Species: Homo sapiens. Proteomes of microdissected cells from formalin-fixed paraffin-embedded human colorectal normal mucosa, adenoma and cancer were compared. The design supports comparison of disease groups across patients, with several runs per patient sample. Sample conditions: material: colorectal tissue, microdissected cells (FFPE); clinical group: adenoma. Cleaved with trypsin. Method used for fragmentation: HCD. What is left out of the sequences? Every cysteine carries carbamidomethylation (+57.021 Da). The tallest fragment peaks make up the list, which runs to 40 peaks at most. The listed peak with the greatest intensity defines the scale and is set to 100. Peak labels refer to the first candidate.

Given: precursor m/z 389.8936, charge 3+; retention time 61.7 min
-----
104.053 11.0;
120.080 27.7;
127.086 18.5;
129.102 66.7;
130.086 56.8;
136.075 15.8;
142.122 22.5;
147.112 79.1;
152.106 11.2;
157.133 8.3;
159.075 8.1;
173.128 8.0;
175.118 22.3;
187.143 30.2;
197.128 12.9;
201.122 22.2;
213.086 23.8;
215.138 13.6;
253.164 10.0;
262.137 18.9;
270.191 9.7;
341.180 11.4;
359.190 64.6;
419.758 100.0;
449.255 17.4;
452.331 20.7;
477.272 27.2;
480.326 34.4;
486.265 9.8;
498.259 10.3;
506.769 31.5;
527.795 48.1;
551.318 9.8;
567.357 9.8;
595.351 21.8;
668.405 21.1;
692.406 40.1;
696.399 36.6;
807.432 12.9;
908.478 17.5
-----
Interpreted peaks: 147.11 is y1 +K; 262.14 is y2 +D; 359.19 is y3 +P; 419.76 is y7(2+); 477.27 is y8(2+) +D; 527.80 is y9(2+) +T; 215.14 is b2 +LT; 696.40 is b6; 129.10 is y1-18; 130.09 is y1-17; 341.18 is y3-18; 551.32 is y5-18; 197.13 is b2-18; 187.14 is a2; 668.41 is a6; 213.09 is internal PD; 270.19 is internal IR; 480.33 is internal IRPI; 486.27 is internal TDIR
Best candidate: LTDIRPIPDK
Match confidence: 0.99
Other contenders: none
Chemical formula: C52H90N14O16; Theoretical neutral mass: 1166.6659 Da; Intensity explained: 65%; Organism: Homo sapiens; Observed mass: 1166.659 Da; Order not fixed by the main ion series: I4-P6